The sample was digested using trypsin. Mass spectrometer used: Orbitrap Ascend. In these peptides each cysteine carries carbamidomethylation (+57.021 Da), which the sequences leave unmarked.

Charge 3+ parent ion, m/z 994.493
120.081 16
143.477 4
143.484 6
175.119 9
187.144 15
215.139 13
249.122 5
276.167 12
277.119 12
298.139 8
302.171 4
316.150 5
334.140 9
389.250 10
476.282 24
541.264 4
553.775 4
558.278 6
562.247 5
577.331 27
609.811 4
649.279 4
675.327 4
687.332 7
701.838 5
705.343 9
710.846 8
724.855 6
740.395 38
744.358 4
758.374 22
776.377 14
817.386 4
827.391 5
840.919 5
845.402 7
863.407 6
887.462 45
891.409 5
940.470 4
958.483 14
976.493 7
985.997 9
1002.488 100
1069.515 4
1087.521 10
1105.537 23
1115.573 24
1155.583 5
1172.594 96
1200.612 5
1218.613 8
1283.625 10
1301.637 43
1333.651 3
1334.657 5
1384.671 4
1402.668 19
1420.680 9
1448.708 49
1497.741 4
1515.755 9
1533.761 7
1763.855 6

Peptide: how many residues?
It contains 27 residues.

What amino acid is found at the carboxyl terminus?
Arginine, symbol R.

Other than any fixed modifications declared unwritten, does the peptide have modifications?
No, none to report.

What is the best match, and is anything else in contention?
TLSSSAQTSIEIDSLFEGIDFYTSITR (0.99)

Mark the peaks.
120.081 [imm. F], 175.119 [y1], 187.144 [a2], 215.139 [b2], 249.122 [internal-FE-28], 276.167 [y2], 277.119 [internal-FE], 298.139 [internal-IDS-18], 302.171 [b3], 316.150 [internal-IDS], 334.140 [internal-FEG], 389.250 [y3], 476.282 [y4], 577.331 [y5], 675.327 [b7], 724.855 [y12^2], 740.395 [y6], 758.374 [b8-18], 776.377 [b8], 845.402 [b9-18], 863.407 [b9], 887.462 [y7], 958.483 [b10-18], 976.493 [b10], 1002.488 [y8], 1087.521 [b11-18], 1105.537 [b11], 1115.573 [y9], 1172.594 [y10], 1200.612 [b12-18], 1218.613 [b12], 1283.625 [y11-18], 1301.637 [y11], 1333.651 [b13], 1334.657 [b13 13C], 1402.668 [b14-18], 1420.680 [b14], 1448.708 [y12], 1515.755 [b15-18], 1533.761 [b15], 1763.855 [y15]

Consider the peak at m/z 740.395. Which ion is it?
The ion y6 gives the peak at m/z 740.395; it corresponds to the last 6 residues (YTSITR), charge 1+.